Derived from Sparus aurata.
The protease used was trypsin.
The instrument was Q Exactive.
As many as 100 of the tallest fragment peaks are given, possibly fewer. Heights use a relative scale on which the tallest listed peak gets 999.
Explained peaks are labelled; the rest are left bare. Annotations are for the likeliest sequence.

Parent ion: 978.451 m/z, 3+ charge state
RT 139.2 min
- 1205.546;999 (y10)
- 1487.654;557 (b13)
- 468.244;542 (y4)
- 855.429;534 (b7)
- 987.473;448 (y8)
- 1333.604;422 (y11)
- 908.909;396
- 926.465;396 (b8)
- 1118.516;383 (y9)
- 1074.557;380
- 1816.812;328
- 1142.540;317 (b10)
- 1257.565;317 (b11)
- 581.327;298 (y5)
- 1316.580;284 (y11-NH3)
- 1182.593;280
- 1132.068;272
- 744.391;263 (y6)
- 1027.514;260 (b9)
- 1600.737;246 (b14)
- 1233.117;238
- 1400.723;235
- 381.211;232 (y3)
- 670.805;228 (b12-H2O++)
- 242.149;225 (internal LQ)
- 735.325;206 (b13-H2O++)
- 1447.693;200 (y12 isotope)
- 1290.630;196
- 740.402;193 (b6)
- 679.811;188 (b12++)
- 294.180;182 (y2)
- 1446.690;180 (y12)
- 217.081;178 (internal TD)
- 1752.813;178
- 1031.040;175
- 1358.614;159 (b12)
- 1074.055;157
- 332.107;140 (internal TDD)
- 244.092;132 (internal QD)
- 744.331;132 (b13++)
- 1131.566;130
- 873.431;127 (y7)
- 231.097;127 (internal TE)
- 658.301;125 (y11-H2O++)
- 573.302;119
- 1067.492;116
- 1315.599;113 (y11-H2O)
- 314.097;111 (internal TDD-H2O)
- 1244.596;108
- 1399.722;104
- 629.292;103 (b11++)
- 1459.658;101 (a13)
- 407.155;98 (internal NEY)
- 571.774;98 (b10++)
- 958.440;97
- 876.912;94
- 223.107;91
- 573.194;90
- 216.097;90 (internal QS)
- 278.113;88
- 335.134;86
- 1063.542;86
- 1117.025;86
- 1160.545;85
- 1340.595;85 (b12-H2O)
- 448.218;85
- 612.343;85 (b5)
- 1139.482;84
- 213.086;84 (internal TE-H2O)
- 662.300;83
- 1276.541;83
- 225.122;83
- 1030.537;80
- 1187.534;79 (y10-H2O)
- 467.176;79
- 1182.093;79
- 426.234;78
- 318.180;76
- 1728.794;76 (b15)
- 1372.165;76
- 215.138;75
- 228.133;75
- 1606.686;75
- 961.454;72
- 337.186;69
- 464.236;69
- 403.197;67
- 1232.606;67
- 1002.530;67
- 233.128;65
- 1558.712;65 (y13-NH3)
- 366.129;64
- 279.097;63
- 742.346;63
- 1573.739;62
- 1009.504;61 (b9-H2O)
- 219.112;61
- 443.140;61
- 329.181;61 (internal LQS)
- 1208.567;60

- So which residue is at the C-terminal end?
  The residue is lysine (K).

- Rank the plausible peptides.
  LLDRNQDATDDTELQSMNEYLSSFK (confidence 99%)
Probably co-isolated: IGYNPASVAFVPISGWHGDNM(ox)LETSEK (3+, m/z 979.13): 448.218 (b4) | 464.236 (y4) | 1139.482 (y10) | 1276.541 (y11) | 1816.812 (y16)